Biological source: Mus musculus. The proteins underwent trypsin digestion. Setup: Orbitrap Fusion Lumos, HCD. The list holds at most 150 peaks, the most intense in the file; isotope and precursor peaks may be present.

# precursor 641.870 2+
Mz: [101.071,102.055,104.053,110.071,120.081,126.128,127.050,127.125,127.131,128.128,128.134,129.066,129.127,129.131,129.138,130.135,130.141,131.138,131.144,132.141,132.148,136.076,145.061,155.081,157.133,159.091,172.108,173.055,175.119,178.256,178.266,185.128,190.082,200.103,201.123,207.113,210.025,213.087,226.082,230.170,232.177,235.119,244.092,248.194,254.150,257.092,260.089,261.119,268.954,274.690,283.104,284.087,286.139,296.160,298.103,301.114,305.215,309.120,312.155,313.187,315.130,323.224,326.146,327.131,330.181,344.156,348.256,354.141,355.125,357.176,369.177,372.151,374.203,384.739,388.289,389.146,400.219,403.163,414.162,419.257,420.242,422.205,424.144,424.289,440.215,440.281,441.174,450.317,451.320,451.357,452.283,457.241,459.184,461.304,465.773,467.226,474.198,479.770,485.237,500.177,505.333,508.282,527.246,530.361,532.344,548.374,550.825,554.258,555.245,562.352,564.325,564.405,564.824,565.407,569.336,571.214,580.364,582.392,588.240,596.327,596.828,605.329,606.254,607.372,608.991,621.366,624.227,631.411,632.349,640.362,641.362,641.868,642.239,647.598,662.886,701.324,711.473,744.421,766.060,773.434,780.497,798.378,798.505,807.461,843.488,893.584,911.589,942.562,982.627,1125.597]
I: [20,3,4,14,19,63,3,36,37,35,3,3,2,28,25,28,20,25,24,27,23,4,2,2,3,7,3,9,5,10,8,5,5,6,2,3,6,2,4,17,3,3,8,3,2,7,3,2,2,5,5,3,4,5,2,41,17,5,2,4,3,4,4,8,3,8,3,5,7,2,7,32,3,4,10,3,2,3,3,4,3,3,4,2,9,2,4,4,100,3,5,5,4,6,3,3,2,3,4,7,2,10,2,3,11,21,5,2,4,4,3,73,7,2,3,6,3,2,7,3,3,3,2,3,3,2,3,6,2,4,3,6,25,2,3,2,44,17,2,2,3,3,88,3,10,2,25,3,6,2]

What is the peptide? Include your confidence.
GDQALSFLK[TMTpro], 99%

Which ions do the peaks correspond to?
y1 451.320, y2 564.405, y3 711.473, y4 798.505, y5 911.589, y6 982.627, b2 173.055, b3 301.114, b4 372.151, b5 485.237, y4-18 780.497, y5-18 893.584, b3-18 283.104, b3-17 284.087, b4-18 354.141, b4-17 355.125, b5-18 467.226, b6-18 554.258, b6-17 555.245, b7-18 701.324, a2 145.061, a4 344.156, a5 457.241, p^2 641.868, internal-AL-28 157.133, internal-QA-28 172.108, internal-AL 185.128, internal-QA 200.103, internal-LS 201.123, internal-DQ 244.092, internal-QAL 313.187, internal-DQA 315.130, internal-QALS 400.219, imm. Q 101.071, imm. F 120.081, whole tag 305.215, reporter ion 126.128, reporter ion 127.125, reporter ion 127.131, reporter ion 128.128, reporter ion 128.134, reporter ion 129.127, reporter ion 129.131, reporter ion 129.138, reporter ion 130.135, reporter ion 130.141, reporter ion 131.138, reporter ion 131.144, reporter ion 132.141, reporter ion 132.148, y2 M+1 565.407

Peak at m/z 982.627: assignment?
Ion: y6. m/z: 982.627. Corresponds to the last 6 residues (ALSFLK), charge 1+.

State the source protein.
ADP/ATP translocase 1 (Slc25a4, P48962), residues 2 to 10.

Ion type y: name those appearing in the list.
y1, y2, y3, y4, y5 and y6.